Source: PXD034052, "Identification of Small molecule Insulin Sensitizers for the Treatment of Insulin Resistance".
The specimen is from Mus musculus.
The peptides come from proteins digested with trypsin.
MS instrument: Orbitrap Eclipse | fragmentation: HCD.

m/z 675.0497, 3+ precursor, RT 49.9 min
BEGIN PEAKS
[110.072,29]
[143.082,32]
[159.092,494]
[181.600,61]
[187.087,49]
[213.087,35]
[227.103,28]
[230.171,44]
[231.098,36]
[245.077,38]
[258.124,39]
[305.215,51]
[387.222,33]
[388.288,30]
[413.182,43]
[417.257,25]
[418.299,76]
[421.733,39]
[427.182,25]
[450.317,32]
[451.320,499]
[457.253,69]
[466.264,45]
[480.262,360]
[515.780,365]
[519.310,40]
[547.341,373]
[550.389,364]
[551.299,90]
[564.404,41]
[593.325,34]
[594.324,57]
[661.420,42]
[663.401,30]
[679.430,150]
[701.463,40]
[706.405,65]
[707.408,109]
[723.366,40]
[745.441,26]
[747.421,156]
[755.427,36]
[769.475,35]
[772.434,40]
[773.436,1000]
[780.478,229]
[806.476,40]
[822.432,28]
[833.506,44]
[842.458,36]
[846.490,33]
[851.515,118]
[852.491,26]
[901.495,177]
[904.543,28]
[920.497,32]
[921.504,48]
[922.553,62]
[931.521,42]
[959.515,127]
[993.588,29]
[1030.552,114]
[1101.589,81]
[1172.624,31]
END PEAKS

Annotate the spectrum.
y1 +K(tmtpro) at 451.320, y2 +V at 550.389, y3 +E at 679.430, y4 +T at 780.478, y5 +A at 851.515, y6 +A at 922.553, y7 +A at 993.588, b1 +(tmtpro)-L at 418.299, b2 +E at 547.341, b4 +PE at 773.436, b5 +W at 959.515, b6 +A at 1030.552, b7 +A at 1101.589, b8 +A at 1172.624, y3-H2O at 661.420, y5-H2O at 833.506, y5-H2O²⁺ at 417.257, y6-H2O at 904.543, b4-H2O at 755.427, a4 at 745.441, a5 at 931.521, int. AA at 143.082, int. TE-H2O at 213.087, int. EP at 227.103, int. TE at 231.098, int. WA at 258.124, int. PEW at 413.182, imm(W) at 159.092, cleaved tag at 305.215

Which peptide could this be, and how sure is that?
(tmtpro)-LEPEWAAAATEVK(tmtpro) (prob. 0.99)

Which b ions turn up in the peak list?
b1, b2, b4, b5, b6, b7 and b8.

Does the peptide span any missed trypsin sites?
Missed cleavages: none.

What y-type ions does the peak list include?
y1, y2, y3, y4, y5, y6 and y7.